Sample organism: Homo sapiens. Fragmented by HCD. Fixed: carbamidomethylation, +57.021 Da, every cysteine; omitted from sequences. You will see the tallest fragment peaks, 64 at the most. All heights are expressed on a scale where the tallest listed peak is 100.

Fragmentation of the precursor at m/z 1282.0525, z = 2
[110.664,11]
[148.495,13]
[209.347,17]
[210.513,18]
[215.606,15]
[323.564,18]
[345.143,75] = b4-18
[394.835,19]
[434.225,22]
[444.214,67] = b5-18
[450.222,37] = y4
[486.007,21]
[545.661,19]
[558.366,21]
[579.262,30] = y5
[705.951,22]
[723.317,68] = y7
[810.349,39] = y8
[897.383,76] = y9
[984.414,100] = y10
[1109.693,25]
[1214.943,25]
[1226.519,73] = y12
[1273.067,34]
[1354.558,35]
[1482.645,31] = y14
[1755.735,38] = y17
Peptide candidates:
1) SSSTVTSSAGSEQQNQSSSGSESTDK - 90%
PTMs: none
Chemical formula: C96H159N31O51
Monoisotopic mass: 2562.0801 Da
Precursor error: +4.0 ppm
Matched intensity: 66%
Bonds covered: 9 of 25
Protein: RING1 and YY1-binding protein (RYBP, Q8N488)
Position in protein: 183-208
Order taken from the database: S1-A9, G10-E12, N15-Q16, G20-S21, S23-K26